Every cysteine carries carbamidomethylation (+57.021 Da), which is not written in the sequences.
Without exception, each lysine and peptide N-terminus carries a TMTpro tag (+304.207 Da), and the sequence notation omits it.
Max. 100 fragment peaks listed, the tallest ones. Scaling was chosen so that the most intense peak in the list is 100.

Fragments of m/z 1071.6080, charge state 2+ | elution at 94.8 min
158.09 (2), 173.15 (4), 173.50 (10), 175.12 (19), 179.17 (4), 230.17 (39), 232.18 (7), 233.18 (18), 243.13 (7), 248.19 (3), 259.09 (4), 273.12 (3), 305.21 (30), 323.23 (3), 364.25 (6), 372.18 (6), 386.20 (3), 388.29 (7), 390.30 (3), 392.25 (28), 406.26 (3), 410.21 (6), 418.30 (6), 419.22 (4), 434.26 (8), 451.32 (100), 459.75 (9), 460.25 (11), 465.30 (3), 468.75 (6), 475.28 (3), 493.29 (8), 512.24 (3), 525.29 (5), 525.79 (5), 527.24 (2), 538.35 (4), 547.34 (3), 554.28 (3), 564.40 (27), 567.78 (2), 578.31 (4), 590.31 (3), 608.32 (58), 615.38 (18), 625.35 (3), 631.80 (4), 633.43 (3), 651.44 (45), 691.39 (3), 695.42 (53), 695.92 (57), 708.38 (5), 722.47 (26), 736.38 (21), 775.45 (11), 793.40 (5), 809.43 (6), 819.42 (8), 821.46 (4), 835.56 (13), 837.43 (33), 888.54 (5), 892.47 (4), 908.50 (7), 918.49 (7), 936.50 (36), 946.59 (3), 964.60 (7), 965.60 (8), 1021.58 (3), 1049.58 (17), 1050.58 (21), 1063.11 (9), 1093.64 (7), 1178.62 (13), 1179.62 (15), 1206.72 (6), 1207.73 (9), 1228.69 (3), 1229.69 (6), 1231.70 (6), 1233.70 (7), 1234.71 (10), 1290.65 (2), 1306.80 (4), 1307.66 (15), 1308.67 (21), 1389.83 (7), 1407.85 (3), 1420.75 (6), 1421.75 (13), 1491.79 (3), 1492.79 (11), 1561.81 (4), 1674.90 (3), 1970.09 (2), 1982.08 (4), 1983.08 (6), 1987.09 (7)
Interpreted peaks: int LE at 243.13, int EE at 259.09, cleaved tag at 305.21, a1+ at 364.25, int LEE at 372.18, b1+ at 392.25, y1+ at 451.32, a2+ at 465.30, b2-H2O+ at 475.28, b2+ at 493.29, y2+ at 564.40, b3-H2O+ at 590.31, b3+ at 608.32, y3-H2O+ at 633.43, y3+ at 651.44, y10-NH3++ at 695.42, y10-NH3++ M+1 at 695.92, a4+ at 708.38, y4+ at 722.47, b4+ at 736.38, a5+ at 809.43, b5-H2O+ at 819.42, y5+ at 835.56, b5+ at 837.43, a6+ at 908.50, b6-H2O+ at 918.49, b6+ at 936.50, y6-H2O+ at 946.59, y6+ at 964.60, y6+ M+1 at 965.60, a7+ at 1021.58, b7+ at 1049.58, b7+ M+1 at 1050.58, precursor-NH3++ at 1063.11, y7+ at 1093.64, b8+ at 1178.62, b8+ M+1 at 1179.62, y8+ at 1206.72, y8+ M+1 at 1207.73, b9-NH3+ at 1290.65, b9+ at 1307.66, b9+ M+1 at 1308.67, y10-NH3+ at 1389.83, b10+ at 1420.75, b11+ at 1491.79
Best candidate: STDQTVLEELASIK (near certain, 99%)
Mods: only the fixed ones
Calculated monoisotopic mass: 2141.2077 Da
Mass error: -2.9 ppm
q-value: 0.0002
Order not shown by the fragments: none

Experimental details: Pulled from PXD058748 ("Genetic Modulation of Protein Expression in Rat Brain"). The sample was sourced from Rattus norvegicus. Cleaved with trypsin. Fragmentation by HCD; spectra measured on Orbitrap Fusion.